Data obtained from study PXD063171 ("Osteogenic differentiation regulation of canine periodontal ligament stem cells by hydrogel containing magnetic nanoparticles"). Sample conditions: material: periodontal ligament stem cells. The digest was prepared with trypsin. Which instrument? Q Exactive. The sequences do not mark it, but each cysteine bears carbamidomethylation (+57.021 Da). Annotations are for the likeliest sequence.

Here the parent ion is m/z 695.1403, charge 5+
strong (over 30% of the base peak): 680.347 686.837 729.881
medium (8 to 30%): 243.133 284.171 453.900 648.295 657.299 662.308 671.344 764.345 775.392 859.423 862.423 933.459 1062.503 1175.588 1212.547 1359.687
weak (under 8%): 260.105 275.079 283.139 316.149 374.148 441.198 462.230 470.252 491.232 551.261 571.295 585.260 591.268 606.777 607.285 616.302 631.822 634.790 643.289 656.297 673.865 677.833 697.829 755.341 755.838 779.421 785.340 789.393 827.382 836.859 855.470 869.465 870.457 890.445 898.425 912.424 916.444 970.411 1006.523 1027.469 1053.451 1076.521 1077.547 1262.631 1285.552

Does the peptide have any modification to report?
No modifications to list.

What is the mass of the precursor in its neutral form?
3470.665 Da; that is (m/z − 1.00728) times 5.

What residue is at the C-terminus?
It is lysine (K).

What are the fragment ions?
243.133 b2+, 260.105 internal CV, 275.079 internal NC, 283.139 internal PGQ, 284.171 y2+, 316.149 internal TVD, 374.148 internal NCV, 453.900 y12+++, 470.252 y3+, 491.232 internal PGQAH, 571.295 y4+, 591.268 b6+, 606.777 b12++, 631.822 y11++, 648.295 b13-H2O++, 657.299 b13++, 671.344 y12-H2O++, 680.347 y12++, 697.829 b14-H2O++, 729.881 y13++, 755.341 b15-H2O++, 755.838 b15-NH3++, 764.345 b15++, 779.421 y14++, 827.382 b8+, 859.423 y15++, 869.465 y7+, 898.425 b9+, 916.444 y16++, 1006.523 y8+, 1027.469 b10+, 1077.547 y9+, 1212.547 b12+, 1262.631 y11+, 1359.687 y12+

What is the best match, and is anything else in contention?
IESSSSHVAEGQTVDLNCVVPGQAHAQVTWHK, probability 0.99
Apparently also in the isolation window: QSLEASLAETEGR (2+, m/z 695.84): 462.230 y4+, 662.308 y6+, 775.392 y7+, 862.423 y8+, 933.459 y9+, 1062.503 y10+, 1175.588 y11+